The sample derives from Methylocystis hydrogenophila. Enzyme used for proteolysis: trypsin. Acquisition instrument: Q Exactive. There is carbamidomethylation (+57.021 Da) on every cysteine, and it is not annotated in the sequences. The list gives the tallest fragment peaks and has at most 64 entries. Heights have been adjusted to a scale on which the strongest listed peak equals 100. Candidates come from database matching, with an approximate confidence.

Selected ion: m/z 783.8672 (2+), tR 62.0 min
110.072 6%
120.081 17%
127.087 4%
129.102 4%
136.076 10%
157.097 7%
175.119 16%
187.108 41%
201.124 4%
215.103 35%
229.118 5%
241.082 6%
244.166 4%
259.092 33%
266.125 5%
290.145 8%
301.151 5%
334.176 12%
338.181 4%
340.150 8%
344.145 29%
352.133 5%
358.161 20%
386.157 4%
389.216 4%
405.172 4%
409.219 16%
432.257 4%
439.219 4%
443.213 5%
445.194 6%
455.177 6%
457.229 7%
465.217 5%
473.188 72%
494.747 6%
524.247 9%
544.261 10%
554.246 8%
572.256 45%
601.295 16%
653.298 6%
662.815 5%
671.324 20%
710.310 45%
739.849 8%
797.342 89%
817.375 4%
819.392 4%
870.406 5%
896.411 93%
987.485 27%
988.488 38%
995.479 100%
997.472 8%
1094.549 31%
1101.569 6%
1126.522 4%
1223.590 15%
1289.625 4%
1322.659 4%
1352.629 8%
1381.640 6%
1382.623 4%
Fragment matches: 175.119 (y1); 338.181 (y2); 409.219 (y3); 524.247 (y4); 710.310 (y6); 797.342 (y7); 896.411 (y8); 995.479 (y9); 1094.549 (y10); 1223.590 (y11); 1352.629 (y12); 215.103 (b2); 344.145 (b3); 473.188 (b4); 572.256 (b5); 671.324 (b6); 455.177 (b4-H2O); 554.246 (b5-H2O); 187.108 (a2); 445.194 (a4); 544.261 (a5); 201.124 (int VE-CO); 229.118 (int VE); 241.082 (int EE-H2O); 259.092 (int EE); 340.150 (int VEE-H2O); 358.161 (int VEE); 457.229 (int VEEV); 136.076 (immonium Y)
ID: DVEEVVVSGEDAYR
Conf.: 0.99
Molecular formula: C66H103N17O27 | Theoretical neutral mass: 1565.7209 Da | Bond coverage: 11 of 13 | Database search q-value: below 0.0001